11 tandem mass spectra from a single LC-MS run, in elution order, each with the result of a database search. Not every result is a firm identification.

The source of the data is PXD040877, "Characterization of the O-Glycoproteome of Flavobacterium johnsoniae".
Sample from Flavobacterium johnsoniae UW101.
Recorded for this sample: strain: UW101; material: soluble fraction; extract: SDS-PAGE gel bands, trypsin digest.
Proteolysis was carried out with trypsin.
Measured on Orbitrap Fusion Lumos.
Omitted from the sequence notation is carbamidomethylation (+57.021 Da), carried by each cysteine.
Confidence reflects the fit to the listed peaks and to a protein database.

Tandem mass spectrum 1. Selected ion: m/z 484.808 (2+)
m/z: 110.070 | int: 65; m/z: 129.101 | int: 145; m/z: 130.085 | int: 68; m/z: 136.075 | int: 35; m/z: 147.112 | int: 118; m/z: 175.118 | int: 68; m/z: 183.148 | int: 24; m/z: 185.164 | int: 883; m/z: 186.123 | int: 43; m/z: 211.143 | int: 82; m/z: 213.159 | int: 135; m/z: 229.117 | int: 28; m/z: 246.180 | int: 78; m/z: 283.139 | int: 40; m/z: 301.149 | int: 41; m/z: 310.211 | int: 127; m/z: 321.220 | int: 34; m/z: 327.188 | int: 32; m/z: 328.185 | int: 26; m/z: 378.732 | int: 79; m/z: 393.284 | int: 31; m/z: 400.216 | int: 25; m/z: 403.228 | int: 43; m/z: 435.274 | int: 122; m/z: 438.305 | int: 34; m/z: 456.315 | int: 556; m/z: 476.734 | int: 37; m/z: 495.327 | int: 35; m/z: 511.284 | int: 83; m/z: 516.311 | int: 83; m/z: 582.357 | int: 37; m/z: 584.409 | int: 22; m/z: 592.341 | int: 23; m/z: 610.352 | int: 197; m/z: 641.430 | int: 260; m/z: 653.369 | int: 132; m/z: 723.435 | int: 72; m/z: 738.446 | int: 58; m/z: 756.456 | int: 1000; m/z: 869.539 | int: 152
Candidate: VIDGKPLVK, 99%
Intensity explained: 86%
Measured neutral mass: 967.601 Da
Peak assignments: y1-H2O = 129.101; y1-NH3 = 130.085; y1 = 147.112; int. PL-CO = 183.148; a2 = 185.164; int. GK = 186.123; int. PL = 211.143; b2 = 213.159; int. ID = 229.117; y2 = 246.180; int. DGK = 301.149; int. PLV = 310.211; y6^2 = 321.220; b3 = 328.185; y7^2 = 378.732; y8^2 = 435.274; y4-H2O = 438.305; y4 = 456.315; a6 = 582.357; y5 = 584.409; b6-H2O = 592.341; b6 = 610.352; y6 = 641.430; b7 = 723.435; y7-H2O = 738.446; y7 = 756.456; y8 = 869.539

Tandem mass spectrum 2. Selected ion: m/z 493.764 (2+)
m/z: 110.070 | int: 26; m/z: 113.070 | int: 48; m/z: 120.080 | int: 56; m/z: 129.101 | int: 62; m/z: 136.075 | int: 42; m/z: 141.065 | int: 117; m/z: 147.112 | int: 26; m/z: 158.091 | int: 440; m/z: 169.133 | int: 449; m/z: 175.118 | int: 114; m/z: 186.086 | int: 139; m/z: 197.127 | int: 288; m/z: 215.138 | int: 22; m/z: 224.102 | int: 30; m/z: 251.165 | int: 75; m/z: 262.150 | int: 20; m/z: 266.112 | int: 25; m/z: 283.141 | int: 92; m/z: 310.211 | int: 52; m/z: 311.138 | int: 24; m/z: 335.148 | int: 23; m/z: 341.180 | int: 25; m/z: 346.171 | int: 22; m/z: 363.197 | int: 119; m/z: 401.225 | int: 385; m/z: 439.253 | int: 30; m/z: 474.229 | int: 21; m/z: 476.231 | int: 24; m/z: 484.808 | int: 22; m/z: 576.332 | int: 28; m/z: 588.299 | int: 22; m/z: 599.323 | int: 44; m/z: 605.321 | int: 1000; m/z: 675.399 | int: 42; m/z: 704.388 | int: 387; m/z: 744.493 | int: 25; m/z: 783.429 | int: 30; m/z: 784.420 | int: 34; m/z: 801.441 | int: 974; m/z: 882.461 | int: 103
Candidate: NAPVLETSR, 99%
Intensity explained: 84%
Measured neutral mass: 985.513 Da
Peak assignments: a2 = 158.091; int. PV-CO = 169.133; y1 = 175.118; b2 = 186.086; int. PV = 197.127; y2 = 262.150; b3-NH3 = 266.112; b3 = 283.141; int. PVL = 310.211; y3-NH3 = 346.171; y3 = 363.197; y7^2 = 401.225; int. PVLE = 439.253; y4-H2O = 474.229; y5-NH3 = 588.299; y5 = 605.321; y6 = 704.388; y7-H2O = 783.429; y7-NH3 = 784.420; y7 = 801.441

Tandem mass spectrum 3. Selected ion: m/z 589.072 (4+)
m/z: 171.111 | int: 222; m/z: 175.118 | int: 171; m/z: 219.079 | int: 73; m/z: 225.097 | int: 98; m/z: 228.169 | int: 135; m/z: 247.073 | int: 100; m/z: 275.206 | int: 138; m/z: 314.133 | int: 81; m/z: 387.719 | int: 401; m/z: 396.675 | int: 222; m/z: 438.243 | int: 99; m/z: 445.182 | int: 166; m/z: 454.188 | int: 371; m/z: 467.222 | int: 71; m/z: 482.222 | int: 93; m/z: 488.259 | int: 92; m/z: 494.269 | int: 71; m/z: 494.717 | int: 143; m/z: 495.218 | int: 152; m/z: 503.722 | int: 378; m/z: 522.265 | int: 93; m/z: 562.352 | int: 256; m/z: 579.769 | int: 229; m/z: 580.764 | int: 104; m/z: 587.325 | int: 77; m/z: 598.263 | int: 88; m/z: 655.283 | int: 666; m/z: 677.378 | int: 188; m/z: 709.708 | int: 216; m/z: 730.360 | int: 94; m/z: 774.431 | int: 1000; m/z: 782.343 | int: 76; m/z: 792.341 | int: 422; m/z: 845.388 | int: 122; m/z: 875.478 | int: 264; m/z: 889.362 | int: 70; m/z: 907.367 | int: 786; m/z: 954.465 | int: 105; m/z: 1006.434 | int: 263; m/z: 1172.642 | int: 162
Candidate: VKDMIEHSLKPTVTPDTSVKK, 90%
Intensity explained: 34%
Measured neutral mass: 2352.259 Da
Peak assignments: b2 = 228.169; y2 = 275.206; int. TPD = 314.133; y7^2 = 387.719; y8^2 = 438.243; int. IEHS = 467.222; y5 = 562.352; b5 = 587.325; y6 = 677.378; y7 = 774.431; y8 = 875.478; y11 = 1172.642

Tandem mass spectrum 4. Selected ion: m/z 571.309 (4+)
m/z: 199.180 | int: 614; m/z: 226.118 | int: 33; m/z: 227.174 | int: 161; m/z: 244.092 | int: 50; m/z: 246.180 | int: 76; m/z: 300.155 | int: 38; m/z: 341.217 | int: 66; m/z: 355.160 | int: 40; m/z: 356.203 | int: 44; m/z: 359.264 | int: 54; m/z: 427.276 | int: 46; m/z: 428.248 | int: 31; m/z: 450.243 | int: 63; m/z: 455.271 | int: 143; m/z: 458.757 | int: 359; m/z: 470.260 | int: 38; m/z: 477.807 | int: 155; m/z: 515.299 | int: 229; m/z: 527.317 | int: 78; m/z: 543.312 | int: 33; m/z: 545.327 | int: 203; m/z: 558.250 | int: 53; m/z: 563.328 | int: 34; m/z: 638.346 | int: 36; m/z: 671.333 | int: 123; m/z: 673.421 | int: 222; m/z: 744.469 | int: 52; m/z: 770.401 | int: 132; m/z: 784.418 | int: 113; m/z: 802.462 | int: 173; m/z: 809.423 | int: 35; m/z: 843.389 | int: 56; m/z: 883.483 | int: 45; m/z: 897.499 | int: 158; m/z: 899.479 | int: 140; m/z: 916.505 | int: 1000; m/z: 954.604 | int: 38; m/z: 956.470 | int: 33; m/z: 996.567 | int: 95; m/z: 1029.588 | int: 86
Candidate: RQAVPQEVVTM(+15.99)HIEPLYKK, 60%
Measured neutral mass: 2281.207 Da
Peak assignments: b3 = 356.203; a4 = 427.276; b4 = 455.271; y10^2 = 638.346; b7 = 809.423

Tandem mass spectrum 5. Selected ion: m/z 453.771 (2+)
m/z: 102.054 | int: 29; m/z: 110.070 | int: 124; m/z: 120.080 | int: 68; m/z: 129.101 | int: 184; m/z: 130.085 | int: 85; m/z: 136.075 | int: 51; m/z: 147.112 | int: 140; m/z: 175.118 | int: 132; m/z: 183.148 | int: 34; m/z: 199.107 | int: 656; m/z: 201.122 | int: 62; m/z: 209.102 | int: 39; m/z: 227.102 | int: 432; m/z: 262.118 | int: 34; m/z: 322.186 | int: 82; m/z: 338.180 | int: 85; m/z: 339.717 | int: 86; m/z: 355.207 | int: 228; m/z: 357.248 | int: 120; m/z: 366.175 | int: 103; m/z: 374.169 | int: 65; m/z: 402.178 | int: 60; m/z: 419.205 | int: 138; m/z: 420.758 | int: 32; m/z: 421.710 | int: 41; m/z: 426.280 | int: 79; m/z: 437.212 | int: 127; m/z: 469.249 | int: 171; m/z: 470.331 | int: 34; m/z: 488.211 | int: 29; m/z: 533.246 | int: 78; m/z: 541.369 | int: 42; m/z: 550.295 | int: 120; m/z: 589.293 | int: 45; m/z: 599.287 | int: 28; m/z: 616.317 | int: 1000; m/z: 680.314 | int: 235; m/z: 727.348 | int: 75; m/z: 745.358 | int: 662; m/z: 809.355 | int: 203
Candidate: DLHAIPIK, 99%
Intensity explained: 25%
Measured neutral mass: 905.527 Da
Peak assignments: immonium H = 110.070; y1-H2O = 129.101; y1-NH3 = 130.085; y1 = 147.112; a2 = 201.122; int. LHA = 322.186; a3 = 338.180; y6^2 = 339.717; y3 = 357.248; b3 = 366.175; b4-H2O = 419.205; b4 = 437.212; y4 = 470.331; y5 = 541.369; b5 = 550.295

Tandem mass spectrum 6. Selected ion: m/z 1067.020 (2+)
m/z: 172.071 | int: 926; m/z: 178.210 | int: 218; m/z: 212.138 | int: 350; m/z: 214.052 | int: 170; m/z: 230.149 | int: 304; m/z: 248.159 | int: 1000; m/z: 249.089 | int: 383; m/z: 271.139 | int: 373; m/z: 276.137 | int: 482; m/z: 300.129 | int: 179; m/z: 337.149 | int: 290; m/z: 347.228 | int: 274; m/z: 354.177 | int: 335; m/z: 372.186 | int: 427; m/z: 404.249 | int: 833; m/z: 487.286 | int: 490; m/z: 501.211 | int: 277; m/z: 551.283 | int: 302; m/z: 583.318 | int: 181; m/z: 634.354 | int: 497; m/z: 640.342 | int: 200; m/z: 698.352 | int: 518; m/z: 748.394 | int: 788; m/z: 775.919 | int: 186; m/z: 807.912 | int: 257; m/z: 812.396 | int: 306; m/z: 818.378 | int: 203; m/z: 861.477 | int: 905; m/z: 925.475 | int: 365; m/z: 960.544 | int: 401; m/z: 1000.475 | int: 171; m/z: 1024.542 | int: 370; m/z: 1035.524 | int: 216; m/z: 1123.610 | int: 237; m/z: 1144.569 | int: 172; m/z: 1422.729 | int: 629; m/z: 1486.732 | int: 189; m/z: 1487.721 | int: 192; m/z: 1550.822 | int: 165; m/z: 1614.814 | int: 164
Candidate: GNVTM(+15.99)KGNQYVLNFM(+15.99)GVTK, 99%
Intensity explained: 89%
Measured neutral mass: 2132.025 Da
Peak assignments: b2 = 172.071; y2-H2O = 230.149; y2 = 248.159; int. TM(+15.99) = 249.089; b3 = 271.139; int. M(+15.99)K = 276.137; int. GNQ = 300.129; y3 = 347.228; b4-H2O = 354.177; b4 = 372.186; y4 = 404.249; y5-CH4SO = 487.286; b5-H2O = 501.211; y5 = 551.283; b6-CH4SO = 583.318; y6-CH4SO = 634.354; b7-CH4SO = 640.342; y6 = 698.352; y7-CH4SO = 748.394; y14-CH4SO^2 = 775.919; y14^2 = 807.912; y7 = 812.396; b8 = 818.378; y8-CH4SO = 861.477; y8 = 925.475; y9-CH4SO = 960.544; y9 = 1024.542; y10-CH4SO = 1123.610; b11-CH4SO = 1144.569; y13-CH4SO = 1422.729; y13 = 1486.732; y14-CH4SO = 1550.822; y14 = 1614.814

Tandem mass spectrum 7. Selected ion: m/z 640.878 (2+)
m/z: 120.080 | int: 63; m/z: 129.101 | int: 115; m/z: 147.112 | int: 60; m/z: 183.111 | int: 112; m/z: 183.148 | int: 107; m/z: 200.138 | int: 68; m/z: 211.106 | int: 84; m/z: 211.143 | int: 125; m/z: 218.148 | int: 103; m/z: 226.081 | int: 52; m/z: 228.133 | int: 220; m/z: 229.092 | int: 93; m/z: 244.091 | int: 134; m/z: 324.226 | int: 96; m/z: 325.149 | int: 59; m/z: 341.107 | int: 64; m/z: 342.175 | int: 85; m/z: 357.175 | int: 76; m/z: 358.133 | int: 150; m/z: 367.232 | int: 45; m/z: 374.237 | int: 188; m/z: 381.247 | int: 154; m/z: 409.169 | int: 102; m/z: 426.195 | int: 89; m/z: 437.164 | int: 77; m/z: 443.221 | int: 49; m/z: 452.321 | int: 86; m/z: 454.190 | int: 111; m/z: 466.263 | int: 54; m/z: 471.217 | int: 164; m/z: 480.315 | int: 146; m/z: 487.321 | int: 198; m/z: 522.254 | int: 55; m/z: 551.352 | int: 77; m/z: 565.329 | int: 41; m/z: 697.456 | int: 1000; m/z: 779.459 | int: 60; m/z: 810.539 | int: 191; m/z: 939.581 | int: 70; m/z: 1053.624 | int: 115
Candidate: LNNEIPIIGVAK, 99%
Intensity explained: 83%
Measured neutral mass: 1279.741 Da
Peak assignments: y1-H2O = 129.101; y1 = 147.112; int. IP-CO = 183.148; a2 = 200.138; b2-NH3 = 211.106; int. IP = 211.143; y2 = 218.148; int. NE-H2O = 226.081; b2 = 228.133; int. NN = 229.092; int. NE = 244.091; int. IPI = 324.226; b3-NH3 = 325.149; b3 = 342.175; int. NEI = 357.175; int. NNE = 358.133; y4 = 374.237; int. PIIG = 381.247; a4 = 443.221; b4-NH3 = 454.190; b4 = 471.217; int. PIIGV = 480.315; y5 = 487.321; int. PIIGVA = 551.352; y7 = 697.456; y8 = 810.539; y9 = 939.581; y10 = 1053.624

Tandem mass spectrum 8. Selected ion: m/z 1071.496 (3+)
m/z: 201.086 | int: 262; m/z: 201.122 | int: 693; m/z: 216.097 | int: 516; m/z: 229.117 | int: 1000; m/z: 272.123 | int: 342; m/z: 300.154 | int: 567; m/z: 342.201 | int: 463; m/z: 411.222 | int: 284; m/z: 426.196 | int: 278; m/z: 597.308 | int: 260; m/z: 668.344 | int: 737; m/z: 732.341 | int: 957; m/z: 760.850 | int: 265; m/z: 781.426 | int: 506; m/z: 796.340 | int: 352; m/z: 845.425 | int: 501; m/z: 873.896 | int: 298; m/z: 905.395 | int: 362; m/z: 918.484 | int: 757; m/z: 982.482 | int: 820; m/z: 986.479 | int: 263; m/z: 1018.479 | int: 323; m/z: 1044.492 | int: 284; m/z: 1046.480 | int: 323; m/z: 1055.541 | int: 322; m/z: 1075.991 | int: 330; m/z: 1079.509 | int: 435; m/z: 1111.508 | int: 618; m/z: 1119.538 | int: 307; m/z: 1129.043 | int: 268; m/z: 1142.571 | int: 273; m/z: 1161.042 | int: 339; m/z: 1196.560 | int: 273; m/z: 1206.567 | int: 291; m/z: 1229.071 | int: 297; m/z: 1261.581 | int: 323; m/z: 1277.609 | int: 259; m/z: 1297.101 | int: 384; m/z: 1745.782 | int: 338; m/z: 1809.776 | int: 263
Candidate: LDLSQAEAVADLISSDNEASHHIAM(+15.99)QQM(+15.99)R, 60%
Measured neutral mass: 3211.466 Da
Peak assignments: a2 = 201.122; b2 = 229.117; b3 = 342.201; b4-H2O = 411.222; y6-CH4SO = 732.341; y6 = 796.340; y7-CH4SO = 845.425; y8-CH4SO = 982.482; y8 = 1046.480; y11-CH4SO = 1277.609

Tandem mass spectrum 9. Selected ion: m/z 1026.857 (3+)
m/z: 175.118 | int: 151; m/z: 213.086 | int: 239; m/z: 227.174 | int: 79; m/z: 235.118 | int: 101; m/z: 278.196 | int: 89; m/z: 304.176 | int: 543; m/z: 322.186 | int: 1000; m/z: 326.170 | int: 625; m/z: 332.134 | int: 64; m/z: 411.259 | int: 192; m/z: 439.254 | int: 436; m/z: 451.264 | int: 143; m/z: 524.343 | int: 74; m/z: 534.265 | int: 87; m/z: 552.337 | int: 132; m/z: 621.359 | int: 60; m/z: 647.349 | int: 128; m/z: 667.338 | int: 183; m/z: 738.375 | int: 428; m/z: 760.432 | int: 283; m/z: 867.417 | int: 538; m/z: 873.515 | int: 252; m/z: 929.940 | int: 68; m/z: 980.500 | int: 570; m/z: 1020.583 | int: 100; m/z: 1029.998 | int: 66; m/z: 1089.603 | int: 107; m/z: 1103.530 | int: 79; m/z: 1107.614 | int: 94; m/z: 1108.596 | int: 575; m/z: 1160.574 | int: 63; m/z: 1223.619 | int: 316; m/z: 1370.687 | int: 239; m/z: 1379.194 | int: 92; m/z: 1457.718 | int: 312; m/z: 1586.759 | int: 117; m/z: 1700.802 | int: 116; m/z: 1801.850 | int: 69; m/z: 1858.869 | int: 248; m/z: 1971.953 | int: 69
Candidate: ALHPDLLIFSLGTNESFDKLEASEYIR, 99%
Intensity explained: 94%
Measured neutral mass: 3077.549 Da
Peak assignments: y1 = 175.118; int. PD = 213.086; int. LL = 227.174; int. HP = 235.118; b3-H2O = 304.176; b3 = 322.186; int. PDL = 326.170; int. PDLL = 439.254; y3 = 451.264; b5 = 534.265; int. PDLLI = 552.337; b6 = 647.349; y5 = 667.338; y6 = 738.375; b7 = 760.432; y7 = 867.417; b8 = 873.515; y16^2 = 929.940; y8 = 980.500; b9 = 1020.583; y18^2 = 1029.998; b10-H2O = 1089.603; y19^2 = 1103.530; b10 = 1107.614; y9 = 1108.596; y10 = 1223.619; y11 = 1370.687; y24^2 = 1379.194; y12 = 1457.718; y13 = 1586.759; y14 = 1700.802; y15 = 1801.850; y16 = 1858.869; y17 = 1971.953

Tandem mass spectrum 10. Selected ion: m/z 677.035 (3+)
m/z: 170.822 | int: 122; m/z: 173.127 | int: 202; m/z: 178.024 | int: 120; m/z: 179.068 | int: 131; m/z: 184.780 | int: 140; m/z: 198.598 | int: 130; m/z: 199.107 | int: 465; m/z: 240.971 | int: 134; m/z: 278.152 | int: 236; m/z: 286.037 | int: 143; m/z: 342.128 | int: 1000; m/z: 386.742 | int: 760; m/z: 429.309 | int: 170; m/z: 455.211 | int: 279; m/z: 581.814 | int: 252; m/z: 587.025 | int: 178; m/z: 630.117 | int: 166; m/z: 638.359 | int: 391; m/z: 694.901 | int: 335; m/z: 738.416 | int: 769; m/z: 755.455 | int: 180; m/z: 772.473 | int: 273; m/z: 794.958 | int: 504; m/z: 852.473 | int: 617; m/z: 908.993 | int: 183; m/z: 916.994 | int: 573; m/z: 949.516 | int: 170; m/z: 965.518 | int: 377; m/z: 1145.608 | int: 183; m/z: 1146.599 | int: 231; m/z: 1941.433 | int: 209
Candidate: VPEDISIIGFADGILASRR, 99%
Intensity explained: 67%
Measured neutral mass: 2028.083 Da
Peak assignments: int. PED = 342.128; y7^2 = 386.742; int. PEDI = 455.211; y11^2 = 581.814; y12^2 = 638.359; y13^2 = 694.901; y14^2 = 738.416; y7-NH3 = 755.455; y7 = 772.473; y15^2 = 794.958; y16^2 = 852.473; y17^2 = 916.994; y18^2 = 965.518; y11-NH3 = 1145.608

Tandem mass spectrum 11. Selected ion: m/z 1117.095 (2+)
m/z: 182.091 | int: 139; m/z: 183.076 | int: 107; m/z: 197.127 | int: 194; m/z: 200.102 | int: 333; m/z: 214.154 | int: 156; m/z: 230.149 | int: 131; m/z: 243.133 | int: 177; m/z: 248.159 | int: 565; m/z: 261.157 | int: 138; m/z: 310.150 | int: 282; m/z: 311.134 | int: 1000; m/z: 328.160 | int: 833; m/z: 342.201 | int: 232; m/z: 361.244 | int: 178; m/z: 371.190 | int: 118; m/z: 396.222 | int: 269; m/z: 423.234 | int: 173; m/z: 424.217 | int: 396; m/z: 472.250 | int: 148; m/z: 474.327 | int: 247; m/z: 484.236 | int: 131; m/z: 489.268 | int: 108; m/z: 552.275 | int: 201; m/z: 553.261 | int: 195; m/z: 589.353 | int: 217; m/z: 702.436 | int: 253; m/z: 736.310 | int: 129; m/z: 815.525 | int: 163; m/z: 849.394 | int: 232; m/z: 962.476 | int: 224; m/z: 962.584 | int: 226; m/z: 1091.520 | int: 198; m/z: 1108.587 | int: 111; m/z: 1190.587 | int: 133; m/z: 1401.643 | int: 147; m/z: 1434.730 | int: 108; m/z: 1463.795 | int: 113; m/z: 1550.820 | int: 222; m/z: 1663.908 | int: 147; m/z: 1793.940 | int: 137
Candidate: QAQIELSDEEKFIIDLLTK, 99%
Intensity explained: 78%
Measured neutral mass: 2232.175 Da
Peak assignments: b2-H2O = 182.091; b2-NH3 = 183.076; b2 = 200.102; y2-H2O = 230.149; int. IE = 243.133; y2 = 248.159; int. FI = 261.157; b3-H2O = 310.150; b3-NH3 = 311.134; b3 = 328.160; int. IID = 342.201; y3 = 361.244; int. QIE = 371.190; b4-H2O = 423.234; b4-NH3 = 424.217; y4 = 474.327; int. FIID = 489.268; b5-H2O = 552.275; b5-NH3 = 553.261; y5 = 589.353; y6 = 702.436; y7 = 815.525; y8 = 962.584; precursor-NH3^2 = 1108.587; b12-NH3 = 1401.643; y12 = 1463.795; y13 = 1550.820; y14 = 1663.908